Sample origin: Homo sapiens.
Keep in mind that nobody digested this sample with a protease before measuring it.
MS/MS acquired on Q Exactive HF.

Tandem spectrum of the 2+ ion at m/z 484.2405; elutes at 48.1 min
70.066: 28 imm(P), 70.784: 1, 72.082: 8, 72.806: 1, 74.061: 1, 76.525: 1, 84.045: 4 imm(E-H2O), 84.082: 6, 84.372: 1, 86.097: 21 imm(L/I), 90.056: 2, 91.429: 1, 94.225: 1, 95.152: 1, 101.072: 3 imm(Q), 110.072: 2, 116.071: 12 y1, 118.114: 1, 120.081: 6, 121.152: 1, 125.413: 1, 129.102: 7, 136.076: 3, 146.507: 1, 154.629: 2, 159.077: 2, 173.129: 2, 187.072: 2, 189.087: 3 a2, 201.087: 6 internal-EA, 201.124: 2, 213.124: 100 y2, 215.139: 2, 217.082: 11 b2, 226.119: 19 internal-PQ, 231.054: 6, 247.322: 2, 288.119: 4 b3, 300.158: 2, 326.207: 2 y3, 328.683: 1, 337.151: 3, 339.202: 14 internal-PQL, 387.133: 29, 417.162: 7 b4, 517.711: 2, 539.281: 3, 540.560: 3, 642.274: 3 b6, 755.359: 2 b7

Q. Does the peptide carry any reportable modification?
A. None to report.

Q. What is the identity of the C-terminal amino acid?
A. Proline (P).

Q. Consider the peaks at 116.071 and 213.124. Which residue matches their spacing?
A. The step is 97.053; proline (P) has residue mass 97.053 and matches it.

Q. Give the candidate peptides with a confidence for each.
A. SEAEPQLPP
How sure: 99%
Competing matches: n/a

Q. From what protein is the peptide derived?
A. Tensin-1 (TNS1, Q9HBL0), residues 748 to 756.

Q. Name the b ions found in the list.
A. b2, b3, b4, b6 and b7.